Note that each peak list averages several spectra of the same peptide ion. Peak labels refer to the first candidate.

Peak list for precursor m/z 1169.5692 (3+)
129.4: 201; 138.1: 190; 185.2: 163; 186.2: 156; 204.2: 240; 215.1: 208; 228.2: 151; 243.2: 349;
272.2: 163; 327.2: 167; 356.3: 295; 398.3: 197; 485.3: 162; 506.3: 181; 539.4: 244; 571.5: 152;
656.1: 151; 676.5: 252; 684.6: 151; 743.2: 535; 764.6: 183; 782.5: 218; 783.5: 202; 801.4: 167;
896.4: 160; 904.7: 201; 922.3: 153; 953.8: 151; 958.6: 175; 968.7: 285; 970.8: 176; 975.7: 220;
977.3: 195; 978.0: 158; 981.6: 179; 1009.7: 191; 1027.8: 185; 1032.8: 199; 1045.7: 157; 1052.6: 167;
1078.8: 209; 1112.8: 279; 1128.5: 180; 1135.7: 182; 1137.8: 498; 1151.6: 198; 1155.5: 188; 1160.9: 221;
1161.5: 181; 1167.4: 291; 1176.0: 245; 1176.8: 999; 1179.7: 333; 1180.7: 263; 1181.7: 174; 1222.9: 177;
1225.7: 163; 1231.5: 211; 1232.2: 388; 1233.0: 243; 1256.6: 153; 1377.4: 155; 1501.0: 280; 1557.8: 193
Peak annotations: 506.3 = y4; 1112.8 = y9; 1225.7 = y10; 1557.8 = y13; 1078.8 = y19²⁺; 1128.5 = y20²⁺; 1176.8 = y21²⁺; 970.8 = y26³⁺; 243.2 = b2; 356.3 = b3; 1027.8 = b9; 1155.5 = b10; 958.6 = y8-NH3; 968.7 = y17-H2O²⁺; 1009.7 = b9-H2O; 1137.8 = b10-H2O; 215.1 = a2; 975.7 = y8 or b18²⁺
Best candidate: EILIEESNVQPVN[Deamidated]SPVTVC[Carbamidomethyl]GDIHGQFHDLMK
How sure: probable
Also possible: none
Modifications: deamidation on N13 and carbamidomethylation on C19
Formula: C152H240N40O51S2
Theoretical neutral mass: 3505.6858 Da

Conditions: The biological source of the sample is Zea mays. How were the ions fragmented? By HCD. Fragment tolerance: 0.5 m/z.